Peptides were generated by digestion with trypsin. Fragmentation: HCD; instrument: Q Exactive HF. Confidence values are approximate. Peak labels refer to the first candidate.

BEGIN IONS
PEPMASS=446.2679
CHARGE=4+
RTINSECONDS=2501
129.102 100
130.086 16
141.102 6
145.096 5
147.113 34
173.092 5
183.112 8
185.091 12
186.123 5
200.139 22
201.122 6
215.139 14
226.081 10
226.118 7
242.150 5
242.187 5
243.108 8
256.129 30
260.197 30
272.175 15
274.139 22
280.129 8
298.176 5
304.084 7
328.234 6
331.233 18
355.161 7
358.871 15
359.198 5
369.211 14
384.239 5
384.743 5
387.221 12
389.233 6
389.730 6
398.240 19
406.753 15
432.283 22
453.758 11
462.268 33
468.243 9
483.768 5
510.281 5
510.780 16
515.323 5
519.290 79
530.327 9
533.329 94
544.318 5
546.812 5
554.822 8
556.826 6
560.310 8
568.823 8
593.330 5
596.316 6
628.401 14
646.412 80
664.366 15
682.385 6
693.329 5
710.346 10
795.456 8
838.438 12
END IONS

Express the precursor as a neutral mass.
1781.042 Da, calculated as (m/z − 1.00728) × 4.

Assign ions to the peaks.
y1+ at 147.113, y2+ at 260.197, y3+ at 331.233, y4+ at 432.283, y5+ at 533.329, y6+ at 646.412, b2+ at 200.139, b3+ at 328.234, b6+ at 682.385, b7++ at 398.240, b8++ at 462.268, b9++ at 519.290, b10++ at 568.823, y1-H2O+ at 129.102, y1-NH3+ at 130.086, y2-H2O+ at 242.187, y5-H2O+ at 515.323, y6-H2O+ at 628.401, b2-NH3+ at 183.112, b7-H2O++ at 389.233, b7-NH3++ at 389.730, b8-NH3++ at 453.758, b9-H2O++ at 510.281, b9-NH3++ at 510.780, b10-NH3++ at 560.310, int. TA-CO at 145.096, int. TA at 173.092, int. LT at 215.139, int. PQ at 226.118, int. LQ at 242.150, int. QN at 243.108, int. TTA-H2O at 256.129, int. TTA at 274.139, int. PQE at 355.161, int. LTTA at 387.221, int. PQEL at 468.243, int. PQELQN at 710.346

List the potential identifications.
AKKPQELQNVLTTALK
ID confidence: high
Could also be: none